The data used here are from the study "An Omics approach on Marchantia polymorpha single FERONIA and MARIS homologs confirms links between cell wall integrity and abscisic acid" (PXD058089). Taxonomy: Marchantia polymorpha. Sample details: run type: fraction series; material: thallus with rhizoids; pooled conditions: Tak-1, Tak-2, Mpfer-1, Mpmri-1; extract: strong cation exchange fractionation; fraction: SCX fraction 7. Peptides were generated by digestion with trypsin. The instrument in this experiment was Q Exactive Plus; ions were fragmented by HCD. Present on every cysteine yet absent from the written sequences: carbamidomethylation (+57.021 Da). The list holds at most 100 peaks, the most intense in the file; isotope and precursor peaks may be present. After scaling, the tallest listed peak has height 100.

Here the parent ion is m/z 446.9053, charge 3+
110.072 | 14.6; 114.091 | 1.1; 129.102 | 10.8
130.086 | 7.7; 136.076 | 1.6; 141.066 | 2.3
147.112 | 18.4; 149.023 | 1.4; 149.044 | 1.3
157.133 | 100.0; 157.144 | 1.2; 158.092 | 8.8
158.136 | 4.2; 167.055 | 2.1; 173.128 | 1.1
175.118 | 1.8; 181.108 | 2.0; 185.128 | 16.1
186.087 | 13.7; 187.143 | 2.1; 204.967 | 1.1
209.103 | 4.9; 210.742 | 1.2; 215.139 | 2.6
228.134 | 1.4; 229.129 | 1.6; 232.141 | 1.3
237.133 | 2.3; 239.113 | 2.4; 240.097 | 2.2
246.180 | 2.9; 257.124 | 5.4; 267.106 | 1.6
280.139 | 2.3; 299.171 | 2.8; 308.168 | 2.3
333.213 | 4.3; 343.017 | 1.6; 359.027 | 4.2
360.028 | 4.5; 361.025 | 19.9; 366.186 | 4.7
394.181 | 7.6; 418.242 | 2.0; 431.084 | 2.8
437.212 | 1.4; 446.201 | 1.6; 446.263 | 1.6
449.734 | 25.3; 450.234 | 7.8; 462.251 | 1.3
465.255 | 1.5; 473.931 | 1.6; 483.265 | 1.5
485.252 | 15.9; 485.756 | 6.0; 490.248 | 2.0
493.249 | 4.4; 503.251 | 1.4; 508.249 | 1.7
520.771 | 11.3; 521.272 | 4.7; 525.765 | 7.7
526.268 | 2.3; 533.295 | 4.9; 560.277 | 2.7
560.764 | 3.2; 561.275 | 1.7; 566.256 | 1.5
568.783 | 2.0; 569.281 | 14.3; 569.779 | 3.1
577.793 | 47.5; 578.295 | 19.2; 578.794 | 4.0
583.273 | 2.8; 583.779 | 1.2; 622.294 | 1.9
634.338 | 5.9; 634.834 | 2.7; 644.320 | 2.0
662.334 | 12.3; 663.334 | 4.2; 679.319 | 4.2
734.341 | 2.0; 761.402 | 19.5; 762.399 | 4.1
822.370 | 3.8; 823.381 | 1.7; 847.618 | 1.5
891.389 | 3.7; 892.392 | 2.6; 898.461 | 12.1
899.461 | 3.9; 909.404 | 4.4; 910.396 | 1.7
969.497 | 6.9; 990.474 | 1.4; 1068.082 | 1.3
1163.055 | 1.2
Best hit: AINAAHVEAESVK
Conf.: 99%
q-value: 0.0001; Protein match: ATP-dependent 6-phosphofructokinase (PFK, A0A176W1R0); Location: 333-345; Measured neutral mass: 1337.694 Da; Stretches of unproven order: none
Fragment annotation:
110.072 → imm(H)
129.102 → y(1)-H2O
130.086 → y(1)-NH3
147.112 → y(1)
157.133 → a(2)
158.092 → internal NA-CO
158.136 → a(2) 13C
181.108 → internal AH-CO
185.128 → b(2)
186.087 → internal NA
209.103 → internal AH
228.134 → internal IN
237.133 → internal HV
246.180 → y(2)
257.124 → internal NAA
280.139 → internal AAH
299.171 → b(3)
333.213 → y(3)
394.181 → internal NAAH
437.212 → internal AHVE
449.734 → y(8)++
450.234 → y(8)++ 13C
462.251 → y(4)
485.252 → y(9)++
485.756 → y(9)++ 13C
520.771 → y(10)++
521.272 → y(10)++ 13C
533.295 → y(5)
568.783 → y(11)-H2O++
569.281 → y(11)-NH3++
569.779 → y(11)-NH3++ 13C
577.793 → y(11)++
578.295 → y(11)++ 13C
578.794 → y(11)++ 13C2
634.338 → y(12)++
634.834 → y(12)++ 13C
644.320 → y(6)-H2O
662.334 → y(6)
663.334 → y(6) 13C
761.402 → y(7)
762.399 → y(7) 13C
898.461 → y(8)
899.461 → y(8) 13C
969.497 → y(9)